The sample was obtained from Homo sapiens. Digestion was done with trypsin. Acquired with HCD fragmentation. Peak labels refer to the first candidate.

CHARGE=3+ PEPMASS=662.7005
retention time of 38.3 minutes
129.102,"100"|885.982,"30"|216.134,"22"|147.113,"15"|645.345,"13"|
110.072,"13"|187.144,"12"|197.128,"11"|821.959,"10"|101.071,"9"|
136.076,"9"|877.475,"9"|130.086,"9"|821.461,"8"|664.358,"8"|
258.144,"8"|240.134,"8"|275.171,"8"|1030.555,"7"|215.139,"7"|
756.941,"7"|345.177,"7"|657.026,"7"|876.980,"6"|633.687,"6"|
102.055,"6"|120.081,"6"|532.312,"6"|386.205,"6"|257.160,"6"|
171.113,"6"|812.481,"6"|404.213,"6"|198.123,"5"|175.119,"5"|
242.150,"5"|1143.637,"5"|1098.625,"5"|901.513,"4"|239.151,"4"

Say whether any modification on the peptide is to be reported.
Modifications to report: none.

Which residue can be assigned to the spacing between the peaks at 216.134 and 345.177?
The peaks are 129.043 apart, matching glutamate (E) with residue mass 129.043.

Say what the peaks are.
147.11 → y1
275.17 → y2
404.21 → y3
532.31 → y4
901.51 → y7
1030.56 → y8
1143.64 → y9
756.94 → y12²⁺
821.46 → y13²⁺
885.98 → y14²⁺
633.69 → y15³⁺
216.13 → b2
345.18 → b3
129.10 → y1-H2O
130.09 → y1-NH3
257.16 → y2-H2O
258.14 → y2-NH3
386.21 → y3-H2O
876.98 → y14-H2O²⁺
877.48 → y14-NH3²⁺
198.12 → b2-H2O
657.03 → prec-NH3³⁺
242.15 → int(LQ)
101.07 → Imm-Q
102.06 → Imm-E
821.96 → y13²⁺ isotope

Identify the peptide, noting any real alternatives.
* SKEELQKLEQQLKEQK (confidence 99%)